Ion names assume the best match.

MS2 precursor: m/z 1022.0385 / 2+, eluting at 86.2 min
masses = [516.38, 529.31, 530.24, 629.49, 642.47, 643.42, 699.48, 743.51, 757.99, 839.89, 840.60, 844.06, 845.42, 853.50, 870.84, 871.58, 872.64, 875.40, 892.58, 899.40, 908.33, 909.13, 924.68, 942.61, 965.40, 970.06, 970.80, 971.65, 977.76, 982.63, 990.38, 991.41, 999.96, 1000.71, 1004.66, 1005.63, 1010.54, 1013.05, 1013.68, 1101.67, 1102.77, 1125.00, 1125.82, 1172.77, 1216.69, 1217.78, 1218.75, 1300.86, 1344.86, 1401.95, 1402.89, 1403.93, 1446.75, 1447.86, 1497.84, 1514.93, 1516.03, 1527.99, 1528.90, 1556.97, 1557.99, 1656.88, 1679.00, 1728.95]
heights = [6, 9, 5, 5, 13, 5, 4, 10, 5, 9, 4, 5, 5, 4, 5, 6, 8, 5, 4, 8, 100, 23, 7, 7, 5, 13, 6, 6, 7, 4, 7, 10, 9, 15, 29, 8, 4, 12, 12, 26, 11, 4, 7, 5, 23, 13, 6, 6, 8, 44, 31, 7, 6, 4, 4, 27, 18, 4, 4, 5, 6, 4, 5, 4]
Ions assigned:
m/z 516.38: y(4)
m/z 629.49: y(5) +I
m/z 743.51: y(6) +N
m/z 871.58: y(7) +Q
m/z 1101.67: y(9) +MV
m/z 1216.69: y(10) +D
m/z 1344.86: y(11) +K
m/z 1401.95: y(12) +G
m/z 1514.93: y(13) +L
m/z 757.99: y(13)(2+)
m/z 839.89: y(14)(2+) +Y
m/z 908.33: y(15)(2+) +H
m/z 529.31: b(4)
m/z 642.47: b(5) +L
m/z 699.48: b(6) +G
m/z 942.61: b(8) +KD
m/z 1172.77: b(10) +MV
m/z 1300.86: b(11) +Q
m/z 1656.88: b(14) +NIE
m/z 853.50: y(7)-H2O
m/z 1497.84: y(13)-NH3
m/z 924.68: b(8)-H2O
m/z 1013.05: p-H2O(2+)
m/z 643.42: b(5)+i
m/z 1102.77: y(9)+i
m/z 1217.78: y(10)+i
m/z 1402.89: y(12)+i
m/z 1516.03: y(13)+i
Assignment: IDHYLGKDMVQNIEVLR
Posterior probability: 0.99
Modified residues: none
Bonds covered: 12 of 16
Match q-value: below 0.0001
Protein match: Glucose-6-phosphate 1-dehydrogenase (zwf, A0A0H3KGM7)
Protein's organism: Staphylococcus aureus
Order not shown by the fragments: I1-D2, M9-V10, V15-R17

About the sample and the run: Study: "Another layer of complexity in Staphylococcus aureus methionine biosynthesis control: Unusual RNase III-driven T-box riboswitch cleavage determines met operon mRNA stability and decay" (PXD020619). The sample was taken from Staphylococcus aureus subsp. aureus str. Newman. Glass-bead lysis, TCEP reduction, iodoacetamide alkylation, tryptic in-solution digest, C18 ZipTip desalting; nanoLC (20 cm C18, 180 min acetonitrile gradient) on Orbitrap Elite/Velos Pro, full scan at 60,000 resolution, top-20 CID MS/MS in ion trap. Conditions of this sample: strain: Newman; material: cells; medium: chemically defined medium without methionine; treatment: methionine addition after methionine deprivation; dose: 10 mM methionine; time: 240 min after methionine addition; method: Orbitrap Elite, label-free. Peptides were generated by digestion with trypsin. Ions fragmented via CID. Expect fragment mass errors of up to 0.5 m/z.